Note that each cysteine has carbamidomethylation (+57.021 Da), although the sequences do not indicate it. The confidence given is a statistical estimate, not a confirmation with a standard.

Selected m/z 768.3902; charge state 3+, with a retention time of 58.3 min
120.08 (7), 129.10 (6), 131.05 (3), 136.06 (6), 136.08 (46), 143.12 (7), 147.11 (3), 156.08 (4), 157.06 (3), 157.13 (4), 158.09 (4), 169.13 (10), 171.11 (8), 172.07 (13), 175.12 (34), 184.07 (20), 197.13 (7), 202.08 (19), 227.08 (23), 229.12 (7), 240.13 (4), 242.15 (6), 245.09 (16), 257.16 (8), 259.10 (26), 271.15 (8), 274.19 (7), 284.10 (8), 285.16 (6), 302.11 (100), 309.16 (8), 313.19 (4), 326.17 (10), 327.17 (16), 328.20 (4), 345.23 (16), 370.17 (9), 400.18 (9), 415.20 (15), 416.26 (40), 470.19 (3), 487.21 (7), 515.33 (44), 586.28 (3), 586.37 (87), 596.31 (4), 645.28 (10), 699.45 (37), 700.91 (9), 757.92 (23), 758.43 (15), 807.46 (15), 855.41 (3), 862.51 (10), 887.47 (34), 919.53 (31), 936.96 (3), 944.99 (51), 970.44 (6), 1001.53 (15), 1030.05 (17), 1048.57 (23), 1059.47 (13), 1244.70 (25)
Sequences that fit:
1) [Carbamyl]-SNGLDCVNRPVEGYLAVAAVR (fairly confident, 90%)
Mods: carbamylation on the N-terminus
Chemical formula: C97H159N31O32S
Calculated monoisotopic mass: 2302.1488 Da
Mass error: -0.0 ppm
Explained intensity: 82%
Bonds covered: 19 of 20
Protein match: Lactotransferrin (Ltf, P08071)
Location: 438-458
Species: Mus musculus
Stretches of unproven order: P10-V11
Identified fragments: y1 at 175.12 | y2 at 274.19 | y3 at 345.23 | y4 at 416.26 | y5 at 515.33 | y6 at 586.37 | y7 at 699.45 | y8 at 862.51 | y9 at 919.53 | y10 at 1048.57 | y12 at 1244.70 | y13^2+ at 700.91 | y14^2+ at 757.92 | y15^2+ at 807.46 | y16^2+ at 887.47 | y17^2+ at 944.99 | y18^2+ at 1001.53 | y19^2+ at 1030.05 | b1 at 131.05 | b2 at 245.09 | b3 at 302.11 | b4 at 415.20 | b9 at 1059.47 | y1-NH3 at 158.09 | y2-NH3 at 257.16 | y3-NH3 at 328.20 | b2-H2O at 227.08 | b3-H2O at 284.10 | int. GL-CO at 143.12 | int. PV-CO at 169.13 | int. GL at 171.11 | int. NG at 172.07 | int. PV at 197.13 | int. LD at 229.12 | int. AVA at 242.15 | int. NR at 271.15 | int. NGL at 285.16 | int. AVAA at 313.19 | int. PVE at 326.17 | int. NGLD at 400.18 | immonium Y at 136.08

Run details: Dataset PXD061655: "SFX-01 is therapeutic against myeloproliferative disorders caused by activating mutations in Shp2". The sample is from Mus musculus. Sample details: material: CD11b+ myeloid bone marrow cells; genotype: Ptpn11 D61G heterozygous; time: 2 h; medium: serum-free medium; extract: TiO2-enriched phosphopeptides. Protease for the digest: trypsin. MS/MS acquired on Q Exactive.